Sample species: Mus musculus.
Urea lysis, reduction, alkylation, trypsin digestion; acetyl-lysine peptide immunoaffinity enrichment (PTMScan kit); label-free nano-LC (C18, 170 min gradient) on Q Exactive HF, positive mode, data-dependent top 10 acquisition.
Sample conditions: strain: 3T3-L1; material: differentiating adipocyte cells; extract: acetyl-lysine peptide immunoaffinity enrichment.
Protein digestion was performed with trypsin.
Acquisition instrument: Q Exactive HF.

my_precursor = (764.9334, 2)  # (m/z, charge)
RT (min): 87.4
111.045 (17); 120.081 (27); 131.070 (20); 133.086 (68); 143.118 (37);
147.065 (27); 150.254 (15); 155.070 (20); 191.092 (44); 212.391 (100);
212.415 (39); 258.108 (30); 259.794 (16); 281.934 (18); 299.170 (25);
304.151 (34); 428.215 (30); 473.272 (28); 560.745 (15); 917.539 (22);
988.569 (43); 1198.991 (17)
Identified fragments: 143.118 is a2 | 299.170 is b3 | 428.215 is b4 | 917.539 is y8 | 988.569 is y9
Call: GIQEIADSVK(ac)VLSK, 0.75; GIQEIADSVKVLSK(ac), 0.15
From protein: Pyruvate dehydrogenase protein X component, mitochondrial (Pdhx, Q8BKZ9); Location: 385-398; Precursor neutral mass: 1527.852 Da